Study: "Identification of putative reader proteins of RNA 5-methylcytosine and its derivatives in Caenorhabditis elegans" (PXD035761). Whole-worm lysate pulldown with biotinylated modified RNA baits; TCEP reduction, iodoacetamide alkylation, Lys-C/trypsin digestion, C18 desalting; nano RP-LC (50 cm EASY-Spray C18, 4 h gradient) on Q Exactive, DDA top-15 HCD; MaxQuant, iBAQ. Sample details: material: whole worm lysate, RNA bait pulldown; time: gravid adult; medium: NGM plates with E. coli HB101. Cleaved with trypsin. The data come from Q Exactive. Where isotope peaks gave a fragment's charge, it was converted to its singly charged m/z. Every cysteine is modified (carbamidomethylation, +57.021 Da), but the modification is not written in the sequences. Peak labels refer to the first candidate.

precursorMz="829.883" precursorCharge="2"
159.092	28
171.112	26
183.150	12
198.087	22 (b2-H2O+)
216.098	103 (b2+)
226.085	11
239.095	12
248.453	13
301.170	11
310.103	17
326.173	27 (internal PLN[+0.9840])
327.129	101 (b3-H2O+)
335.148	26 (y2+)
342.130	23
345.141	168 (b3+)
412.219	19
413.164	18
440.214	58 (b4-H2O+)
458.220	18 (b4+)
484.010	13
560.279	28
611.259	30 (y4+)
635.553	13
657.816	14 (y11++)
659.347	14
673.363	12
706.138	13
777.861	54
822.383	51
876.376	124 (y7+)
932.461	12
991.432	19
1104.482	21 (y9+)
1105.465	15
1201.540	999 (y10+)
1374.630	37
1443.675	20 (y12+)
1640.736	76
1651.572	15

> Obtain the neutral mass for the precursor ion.
Take the m/z, subtract 1.00728, multiply what remains by 2, and you get 1657.751 Da.

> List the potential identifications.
{"QSEIPLN[+0.9840]GHAFECR": "98%"}

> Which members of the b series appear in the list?
b2, b3 and b4.